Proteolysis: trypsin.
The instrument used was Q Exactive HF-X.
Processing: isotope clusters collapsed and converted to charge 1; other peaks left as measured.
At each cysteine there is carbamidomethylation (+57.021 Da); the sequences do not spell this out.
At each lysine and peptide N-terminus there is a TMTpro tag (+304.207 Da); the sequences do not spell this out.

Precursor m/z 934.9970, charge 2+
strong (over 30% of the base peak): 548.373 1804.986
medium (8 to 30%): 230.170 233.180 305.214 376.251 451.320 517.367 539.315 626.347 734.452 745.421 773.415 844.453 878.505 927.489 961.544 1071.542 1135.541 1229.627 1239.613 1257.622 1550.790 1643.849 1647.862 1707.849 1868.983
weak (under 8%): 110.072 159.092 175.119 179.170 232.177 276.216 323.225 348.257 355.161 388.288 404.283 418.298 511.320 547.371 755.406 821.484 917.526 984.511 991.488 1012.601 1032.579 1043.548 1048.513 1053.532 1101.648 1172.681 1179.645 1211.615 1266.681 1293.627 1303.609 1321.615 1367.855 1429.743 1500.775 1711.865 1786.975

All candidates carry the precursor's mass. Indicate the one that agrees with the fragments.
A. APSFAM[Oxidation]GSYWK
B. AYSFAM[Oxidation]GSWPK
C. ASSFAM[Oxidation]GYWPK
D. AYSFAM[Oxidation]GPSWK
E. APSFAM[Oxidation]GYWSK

Answer: B
Matched b and y ions per candidate: 2 for A, 14 for B, 6 for C, 10 for D and 2 for E.

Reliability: 99%
Assigned peaks:
159.092	imm(W)
305.214	tag ion
348.257	a1
376.251	b1
451.320	y1
511.320	a2
539.315	b2
548.373	y2
626.347	b3
734.452	y3
745.421	a4
755.406	b4-H2O
773.415	b4
821.484	y4
844.453	b5
878.505	y5
927.489	b6-CH4SO
961.544	y6-CH4SO
984.511	b7-CH4SO
991.488	b6
1032.579	y7-CH4SO
1048.513	b7
1071.542	b8-CH4SO
1135.541	b8
1179.645	y8-CH4SO
1257.622	b9-CH4SO
1266.681	y9-CH4SO
1293.627	a9
1303.609	b9-H2O
1321.615	b9
1429.743	y10-CH4SO
1868.983	precursor